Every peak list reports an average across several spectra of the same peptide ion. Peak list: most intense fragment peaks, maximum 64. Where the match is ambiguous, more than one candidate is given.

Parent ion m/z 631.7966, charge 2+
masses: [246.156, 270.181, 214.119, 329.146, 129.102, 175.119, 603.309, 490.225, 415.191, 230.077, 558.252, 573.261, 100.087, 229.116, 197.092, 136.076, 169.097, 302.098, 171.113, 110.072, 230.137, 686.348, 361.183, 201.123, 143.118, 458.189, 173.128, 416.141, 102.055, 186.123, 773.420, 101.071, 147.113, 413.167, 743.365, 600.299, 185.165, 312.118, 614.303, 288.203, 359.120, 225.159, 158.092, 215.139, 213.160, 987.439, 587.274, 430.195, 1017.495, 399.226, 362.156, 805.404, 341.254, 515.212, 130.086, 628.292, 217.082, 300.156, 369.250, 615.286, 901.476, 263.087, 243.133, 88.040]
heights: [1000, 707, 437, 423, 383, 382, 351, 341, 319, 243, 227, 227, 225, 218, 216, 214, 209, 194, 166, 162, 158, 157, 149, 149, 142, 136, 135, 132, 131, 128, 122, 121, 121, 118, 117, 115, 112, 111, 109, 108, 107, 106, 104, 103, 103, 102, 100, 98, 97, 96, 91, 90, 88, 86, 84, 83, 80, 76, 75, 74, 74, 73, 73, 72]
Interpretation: VNDEGI(diox)IEDAR - 99%
Mods: dioxidation on I6
Calculated mass: 1261.5786 Da
Bond coverage: 9 of 10
Identified fragments:
- 175.119: y1
- 246.156: y2
- 361.183: y3
- 490.225: y4
- 603.309: y5
- 805.404: y7
- 214.119: b2
- 329.146: b3
- 458.189: b4
- 515.212: b5
- 158.092: y1-NH3
- 573.261: y10-H2O²⁺
- 197.092: b2-NH3
- 312.118: b3-NH3
- 186.123: a2
- 430.195: a4
- 302.098: internal DEG
- 359.120: internal NDE
- 416.141: internal NDEG
- 88.040: D immonium
- 102.055: E immonium

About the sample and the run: Material from Escherichia coli was analysed. These are HCD spectra.